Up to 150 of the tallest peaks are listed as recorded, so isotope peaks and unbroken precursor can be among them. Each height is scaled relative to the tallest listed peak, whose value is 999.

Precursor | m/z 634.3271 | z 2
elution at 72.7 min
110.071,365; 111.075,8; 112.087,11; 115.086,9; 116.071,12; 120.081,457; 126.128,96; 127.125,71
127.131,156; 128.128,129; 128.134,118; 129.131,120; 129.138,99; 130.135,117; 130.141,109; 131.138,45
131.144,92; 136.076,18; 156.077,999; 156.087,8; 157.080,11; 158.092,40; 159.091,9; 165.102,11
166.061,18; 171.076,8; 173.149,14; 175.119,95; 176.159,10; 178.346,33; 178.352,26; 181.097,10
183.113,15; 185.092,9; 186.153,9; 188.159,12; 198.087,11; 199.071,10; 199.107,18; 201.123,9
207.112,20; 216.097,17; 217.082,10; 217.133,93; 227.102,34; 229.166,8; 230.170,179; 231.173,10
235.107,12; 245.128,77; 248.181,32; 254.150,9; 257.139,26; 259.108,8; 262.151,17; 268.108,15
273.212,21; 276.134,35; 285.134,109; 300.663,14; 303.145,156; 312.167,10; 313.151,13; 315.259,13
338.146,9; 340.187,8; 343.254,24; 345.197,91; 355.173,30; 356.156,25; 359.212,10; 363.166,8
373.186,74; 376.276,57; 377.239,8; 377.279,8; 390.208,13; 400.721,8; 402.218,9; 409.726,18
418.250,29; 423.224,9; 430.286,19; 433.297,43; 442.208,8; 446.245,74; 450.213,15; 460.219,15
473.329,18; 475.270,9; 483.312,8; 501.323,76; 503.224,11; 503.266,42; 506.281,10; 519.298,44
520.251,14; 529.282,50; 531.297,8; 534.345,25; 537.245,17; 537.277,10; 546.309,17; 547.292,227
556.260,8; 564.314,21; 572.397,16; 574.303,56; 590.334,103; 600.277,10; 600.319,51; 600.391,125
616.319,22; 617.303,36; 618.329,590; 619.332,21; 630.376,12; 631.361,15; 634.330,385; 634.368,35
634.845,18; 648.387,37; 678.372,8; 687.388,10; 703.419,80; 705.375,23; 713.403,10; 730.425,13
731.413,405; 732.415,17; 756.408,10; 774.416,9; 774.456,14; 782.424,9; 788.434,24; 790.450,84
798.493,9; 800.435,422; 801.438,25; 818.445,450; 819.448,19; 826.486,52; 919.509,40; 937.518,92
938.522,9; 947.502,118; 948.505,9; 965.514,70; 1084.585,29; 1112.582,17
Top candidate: (tmt)-DTTALSFFH (prob. 0.99)
Mods: a TMT 6/10/11-plex tag on the N-terminus | Formula: C56[13C]4H87N12[15N]O17 | Calculated mass: 1266.6447 Da | Intensity explained: 77% | Bonds covered: 8 of 8 | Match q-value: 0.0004 | Protein match: Leucine-rich PPR motif-containing protein, mitochondrial (LRPPRC, P42704) | Protein positions: 783-791 | Neutral mass: 1266.640 Da | Specificity: one end was not made by the enzyme
Matched peaks: y1 +H 156.077, y2 +F 303.145, y3 +F 450.213, y4 +S 537.245, b1 +(tmt)-D 345.197, b2 +T 446.245, b3 +T 547.292, b4 +A 618.329, b5 +L 731.413, b6 +S 818.445, b7 +F 965.514, b8 +F 1112.582, y2-H2O 285.134, b3-H2O 529.282, b4-H2O 600.319, b5-H2O 713.403, b6-H2O 800.435, b7-H2O 947.502, a2 418.250, a3 519.298, a4 590.334, a5 703.419, a6 790.450, a7 937.518, a8 1084.585, precursor++ 634.330, int. LS-H2O 183.113, int. LS 201.123, int. SF-CO 207.112, int. SF 235.107, immonium H 110.071, immonium F 120.081, whole tag 230.170, reporter 126.128, reporter 127.125, reporter 127.131, reporter 128.128, reporter 128.134, reporter 129.131, reporter 129.138, reporter 130.135, reporter 130.141, reporter 131.138, reporter 131.144, immonium H iso1 111.075, y1 iso1 157.080, whole tag iso1 231.173, b4 iso1 619.332, b5 iso1 732.415, b6-H2O iso1 801.438, b6 iso1 819.448, a7 iso1 938.522, b7-H2O iso1 948.505

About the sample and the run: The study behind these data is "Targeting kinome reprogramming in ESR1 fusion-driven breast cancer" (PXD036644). The study's record names Homo sapiens and Mus musculus. Recorded for this sample: material: patient-derived xenograft tumor; clinical group: ER-positive breast cancer; fraction: 04. Digestion was done with trypsin. Measured on LTQ Orbitrap (HCD).